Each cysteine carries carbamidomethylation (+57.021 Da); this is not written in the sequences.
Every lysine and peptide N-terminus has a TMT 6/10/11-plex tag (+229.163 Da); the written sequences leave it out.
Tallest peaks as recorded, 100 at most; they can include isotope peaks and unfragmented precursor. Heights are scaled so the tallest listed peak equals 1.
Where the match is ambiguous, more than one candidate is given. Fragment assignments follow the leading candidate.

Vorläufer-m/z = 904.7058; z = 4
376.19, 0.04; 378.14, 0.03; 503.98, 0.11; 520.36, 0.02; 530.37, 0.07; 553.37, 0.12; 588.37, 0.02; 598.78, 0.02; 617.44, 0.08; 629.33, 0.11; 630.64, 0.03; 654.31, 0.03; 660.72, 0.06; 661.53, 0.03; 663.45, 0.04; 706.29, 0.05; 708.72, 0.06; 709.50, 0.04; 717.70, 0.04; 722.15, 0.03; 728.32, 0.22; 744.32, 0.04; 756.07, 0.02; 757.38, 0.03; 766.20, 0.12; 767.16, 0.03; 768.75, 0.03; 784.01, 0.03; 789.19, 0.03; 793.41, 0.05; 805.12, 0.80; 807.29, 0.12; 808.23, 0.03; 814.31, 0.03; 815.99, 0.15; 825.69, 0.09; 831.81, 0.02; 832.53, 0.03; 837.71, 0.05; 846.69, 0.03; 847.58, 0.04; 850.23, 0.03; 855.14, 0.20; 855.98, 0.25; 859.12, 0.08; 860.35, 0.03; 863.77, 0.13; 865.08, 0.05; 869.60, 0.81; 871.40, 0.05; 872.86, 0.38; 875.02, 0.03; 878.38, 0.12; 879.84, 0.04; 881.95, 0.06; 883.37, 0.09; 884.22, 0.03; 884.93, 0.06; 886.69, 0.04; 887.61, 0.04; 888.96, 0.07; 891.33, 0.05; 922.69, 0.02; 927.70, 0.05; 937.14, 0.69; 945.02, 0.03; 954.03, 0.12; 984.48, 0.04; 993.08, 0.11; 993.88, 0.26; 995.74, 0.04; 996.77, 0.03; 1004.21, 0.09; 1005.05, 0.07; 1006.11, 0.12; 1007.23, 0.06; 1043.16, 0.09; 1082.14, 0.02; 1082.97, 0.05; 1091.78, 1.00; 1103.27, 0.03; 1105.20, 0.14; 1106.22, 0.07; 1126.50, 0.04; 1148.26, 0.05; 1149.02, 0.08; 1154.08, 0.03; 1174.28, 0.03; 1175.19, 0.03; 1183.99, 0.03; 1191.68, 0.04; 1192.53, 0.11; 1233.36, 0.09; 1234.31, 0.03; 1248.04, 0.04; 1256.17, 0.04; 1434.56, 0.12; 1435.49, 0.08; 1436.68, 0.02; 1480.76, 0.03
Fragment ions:
376.19 → y1 +K
588.37 → y3 +VI
805.12 → y12 2+
855.14 → y13 2+ +T
937.14 → y14 2+ +Y
993.88 → y15 2+ +L
1043.16 → y16 2+ +V
1091.78 → y17 2+ +P
1149.02 → y18 2+ +N
1192.53 → y19 2+ +S
1256.17 → y20 2+ +Q
629.33 → b4
744.32 → b5 +D
859.12 → b6 +D
1006.11 → b7 +M[Oxidation]
1105.20 → b8 +V
553.37 → b8 2+
1233.36 → b9 +Q
1434.56 → b11 +SN
815.99 → b13 2+ +PV
872.86 → b14 2+ +L
954.03 → b15 2+ +Y
1004.21 → b16 2+ +T
728.32 → y17 3+ or y10 2+
766.20 → y18 3+ or b12 2+
1007.23 → b7 isotope
1106.22 → b8 isotope
1234.31 → b9 isotope
1435.49 → b11 isotope
Best match: SNVVDDM[Oxidation]VQSNPVLYTPGEEPDHCVVIK - 99%
PTMs: oxidation on M7; Chemical formula: C151[13C]8H253N37[15N]2O52S2; Calculated mass: 3614.8002 Da; Precursor mass error: -1.7 ppm; Cleavages seen: 15 of 27; Protein: Inositol-3-phosphate synthase 1 (ISYNA1, Q9NPH2); Residues: 357-384; Organism: Homo sapiens; Neutral mass: 3614.794 Da; Order taken from the database: S1-V4, P17-V25, V26-I27

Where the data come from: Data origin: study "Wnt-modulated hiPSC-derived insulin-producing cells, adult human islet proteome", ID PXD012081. Sample species: Homo sapiens. For digestion, trypsin was used. How were the spectra acquired? On Orbitrap Fusion, using CID. The fragment scans are low resolution (about ±0.5 m/z).